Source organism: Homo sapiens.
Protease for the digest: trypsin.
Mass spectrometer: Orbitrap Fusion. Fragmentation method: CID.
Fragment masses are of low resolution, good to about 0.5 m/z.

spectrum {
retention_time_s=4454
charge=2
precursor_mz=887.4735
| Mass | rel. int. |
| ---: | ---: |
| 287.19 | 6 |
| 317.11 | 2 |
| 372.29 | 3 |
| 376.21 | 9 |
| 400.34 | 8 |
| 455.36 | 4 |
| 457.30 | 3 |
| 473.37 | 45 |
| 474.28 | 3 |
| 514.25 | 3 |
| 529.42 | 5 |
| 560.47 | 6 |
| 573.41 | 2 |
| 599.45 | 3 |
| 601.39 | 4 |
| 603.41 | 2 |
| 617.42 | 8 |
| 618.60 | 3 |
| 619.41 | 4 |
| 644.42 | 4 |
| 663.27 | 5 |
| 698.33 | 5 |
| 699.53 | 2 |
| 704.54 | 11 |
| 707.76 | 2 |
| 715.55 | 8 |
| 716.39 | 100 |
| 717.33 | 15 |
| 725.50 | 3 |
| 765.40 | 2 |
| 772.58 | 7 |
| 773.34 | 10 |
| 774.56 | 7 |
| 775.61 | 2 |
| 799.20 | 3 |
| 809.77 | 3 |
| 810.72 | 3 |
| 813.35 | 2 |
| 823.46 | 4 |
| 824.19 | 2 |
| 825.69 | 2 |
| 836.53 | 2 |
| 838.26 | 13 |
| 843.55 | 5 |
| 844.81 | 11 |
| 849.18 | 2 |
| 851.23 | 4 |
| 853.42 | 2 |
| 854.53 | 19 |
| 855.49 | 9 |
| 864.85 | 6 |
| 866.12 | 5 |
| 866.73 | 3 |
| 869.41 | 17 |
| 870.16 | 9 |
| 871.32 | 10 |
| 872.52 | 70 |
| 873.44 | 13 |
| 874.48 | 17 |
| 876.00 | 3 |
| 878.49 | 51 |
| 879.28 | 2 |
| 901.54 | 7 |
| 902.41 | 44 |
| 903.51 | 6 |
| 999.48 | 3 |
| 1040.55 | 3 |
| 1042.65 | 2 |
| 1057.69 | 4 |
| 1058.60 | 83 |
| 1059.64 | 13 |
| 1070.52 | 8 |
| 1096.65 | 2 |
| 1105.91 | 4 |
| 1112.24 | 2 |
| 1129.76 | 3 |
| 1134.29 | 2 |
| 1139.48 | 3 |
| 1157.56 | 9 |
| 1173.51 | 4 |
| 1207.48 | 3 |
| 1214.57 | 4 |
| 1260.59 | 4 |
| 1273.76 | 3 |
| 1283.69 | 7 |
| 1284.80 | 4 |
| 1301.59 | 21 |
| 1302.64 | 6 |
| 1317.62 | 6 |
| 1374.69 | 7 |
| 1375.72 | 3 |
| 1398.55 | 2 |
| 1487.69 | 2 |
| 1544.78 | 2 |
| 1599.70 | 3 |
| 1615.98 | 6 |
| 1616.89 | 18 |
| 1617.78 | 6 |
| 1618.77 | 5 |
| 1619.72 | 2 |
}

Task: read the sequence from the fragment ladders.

Precursor record: m/z 887.4735 | charge 2+ | neutral mass 1772.932 Da.

Reading from the C-terminal end, the y series starts at water plus a proton (19.018):
y1 376.21: +357.19 = K(+229.16)
y2 473.37: +97.16 = P
y3 560.47: +87.10 = S
y4 617.42: +56.95 = G
y5 704.54: +87.12 = S
y7 872.52: +167.98 = tentatively A + P, order unknown
y? 1058.60: +186.08 = tentatively W, or A + D, or E + G, or S + V, order unknown
y? 1173.51: +114.91 = D
y? 1260.59: +87.08 = S
y? 1317.62: +57.03 = G
y? 1374.69: +57.07 = G
y? 1487.69: +113.00 = L/I
MH+ minus the last y ion: 286.25 = G with the terminal +229.16

b-ion ladder, read starting at the N-terminus, from a single proton (1.007):
b1 287.19: +286.18 = G with the terminal +229.16
b2 400.34: +113.15 = L/I
b3 457.30: +56.96 = G
b4 514.25: +56.95 = G
b5 601.39: +87.14 = S
b6 716.39: +115.00 = D
b7 773.34: +56.95 = G
b8 902.41: +129.07 = E
b9 999.48: +97.07 = P
b10 1070.52: +71.04 = A
b11 1157.56: +87.04 = S
b12 1214.57: +57.01 = G
b13 1301.59: +87.02 = S
Going from the last b ion to the whole peptide (MH+ minus water): 454.34 = tentatively K(+229.16) + P, order unknown

Answer: the peptide is (tmt)-GLGGSDGEPASGSPK(tmt), with calculated mass 1772.931 Da. The ladders do not distinguish L from I.

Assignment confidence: 99%
Annotated peaks: 287.19 -> b1, 372.29 -> a2, 376.21 -> y1, 400.34 -> b2, 455.36 -> y2-H2O, 457.30 -> b3, 473.37 -> y2, 474.28 -> y2 isotope, 514.25 -> b4, 560.47 -> y3, 573.41 -> a5, 599.45 -> y4-H2O, 601.39 -> b5, 617.42 -> y4, 618.60 -> y4 isotope, 698.33 -> b6-H2O, 704.54 -> y5, 716.39 -> b6, 717.33 -> b6 isotope, 773.34 -> b7, 854.53 -> y7-H2O, 872.52 -> y7, 873.44 -> y7 isotope, 874.48 -> a8, 878.49 -> prec-H2O 2+, 902.41 -> b8, 903.51 -> b8 isotope, 999.48 -> b9, 1040.55 -> y9-H2O, 1058.60 -> y9, 1059.64 -> y9 isotope, 1070.52 -> b10, 1139.48 -> b11-H2O, 1157.56 -> b11, 1173.51 -> y10, 1214.57 -> b12, 1260.59 -> y11, 1283.69 -> b13-H2O, 1284.80 -> b13-H2O isotope, 1301.59 -> b13, 1302.64 -> b13 isotope, 1317.62 -> y12, 1374.69 -> y13, 1375.72 -> y13 isotope, 1487.69 -> y14